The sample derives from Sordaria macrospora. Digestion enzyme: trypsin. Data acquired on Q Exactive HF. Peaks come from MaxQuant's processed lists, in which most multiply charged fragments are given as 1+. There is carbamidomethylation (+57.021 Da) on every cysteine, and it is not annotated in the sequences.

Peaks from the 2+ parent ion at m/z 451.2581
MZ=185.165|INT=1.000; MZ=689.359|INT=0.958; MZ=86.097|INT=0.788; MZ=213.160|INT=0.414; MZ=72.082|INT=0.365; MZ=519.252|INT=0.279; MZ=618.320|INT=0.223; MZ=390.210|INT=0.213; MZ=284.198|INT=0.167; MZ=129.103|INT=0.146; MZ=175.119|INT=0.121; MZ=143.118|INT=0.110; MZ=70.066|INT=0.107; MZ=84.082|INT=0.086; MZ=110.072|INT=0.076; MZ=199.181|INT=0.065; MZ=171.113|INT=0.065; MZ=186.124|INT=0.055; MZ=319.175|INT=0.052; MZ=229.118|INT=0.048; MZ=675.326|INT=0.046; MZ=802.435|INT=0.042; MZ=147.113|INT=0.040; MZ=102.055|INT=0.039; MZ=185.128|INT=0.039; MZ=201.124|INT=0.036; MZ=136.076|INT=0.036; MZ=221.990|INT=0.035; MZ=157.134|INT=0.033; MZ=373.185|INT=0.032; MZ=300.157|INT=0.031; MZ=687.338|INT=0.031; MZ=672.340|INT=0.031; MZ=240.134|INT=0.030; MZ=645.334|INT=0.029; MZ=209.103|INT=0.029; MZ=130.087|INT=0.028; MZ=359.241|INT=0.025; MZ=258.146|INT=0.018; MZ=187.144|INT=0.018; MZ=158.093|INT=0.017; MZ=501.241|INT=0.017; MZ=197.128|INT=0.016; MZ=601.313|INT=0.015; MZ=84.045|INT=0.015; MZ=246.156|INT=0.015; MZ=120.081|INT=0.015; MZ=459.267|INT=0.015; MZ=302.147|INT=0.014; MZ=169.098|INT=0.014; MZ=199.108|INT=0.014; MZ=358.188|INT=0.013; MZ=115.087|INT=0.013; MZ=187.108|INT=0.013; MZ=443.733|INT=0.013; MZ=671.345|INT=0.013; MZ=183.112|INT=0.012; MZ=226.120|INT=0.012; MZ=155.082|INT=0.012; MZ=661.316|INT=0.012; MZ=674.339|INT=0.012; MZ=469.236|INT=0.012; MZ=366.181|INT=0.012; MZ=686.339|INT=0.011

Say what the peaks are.
72.082 = V immonium, 84.045 = E-H2O immonium, 86.097 = L/I immonium, 102.055 = E immonium, 143.118 = internal AV-CO, 157.134 = internal IA-CO, 158.093 = y_1-NH3, 171.113 = internal AV, 175.119 = y_1, 185.128 = internal IA, 185.165 = a_2, 201.124 = internal VE-CO, 213.160 = b_2, 229.118 = internal VE, 284.198 = b_3, 300.157 = internal AVE, 302.147 = y_3-NH3, 319.175 = y_3, 373.185 = y_4-NH3, 390.210 = y_4, 501.241 = y_5-H2O, 519.252 = y_5, 618.320 = y_6, 671.345 = y_7-H2O, 689.359 = y_7

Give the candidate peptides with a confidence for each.
VIAVEAGSR, 0.99

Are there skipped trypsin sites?
None.

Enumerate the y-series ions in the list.
y1, y3, y4, y5, y6 and y7.

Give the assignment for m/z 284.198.
The signal at m/z 284.198 is annotated b_3: the first 3 residues (VIA), charge 1+.